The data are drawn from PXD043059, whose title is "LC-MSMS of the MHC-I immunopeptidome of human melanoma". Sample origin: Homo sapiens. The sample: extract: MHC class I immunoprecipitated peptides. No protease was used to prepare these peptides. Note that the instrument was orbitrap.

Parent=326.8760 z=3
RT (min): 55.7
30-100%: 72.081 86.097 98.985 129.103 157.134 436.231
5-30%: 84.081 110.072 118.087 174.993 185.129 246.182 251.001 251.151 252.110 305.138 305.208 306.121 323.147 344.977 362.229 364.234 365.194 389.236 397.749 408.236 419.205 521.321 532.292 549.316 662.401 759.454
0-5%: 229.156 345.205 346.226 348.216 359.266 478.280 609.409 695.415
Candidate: ALANHLIKV [0.99]
Modified residues: none | Calculated monoisotopic mass: 977.6022 Da | Explained intensity: 60% | Measured neutral mass: 977.606 Da
Annotation: 72.081 (V immonium); 84.081 (K-NH3 immonium); 86.097 (L/I immonium); 110.072 (H immonium); 118.087 (y1); 157.134 (a2); 185.129 (b2); 229.156 (y2-NH3); 246.182 (y2); 251.151 (int HL); 252.110 (int NH); 305.208 (y5(2+)); 323.147 (int ANH); 359.266 (y3); 362.229 (y6(2+)); 364.234 (int HLI); 365.194 (int NHL); 389.236 (y7-NH3(2+)); 397.749 (y7(2+)); 436.231 (int LANH); 478.280 (int NHLI); 609.409 (y5)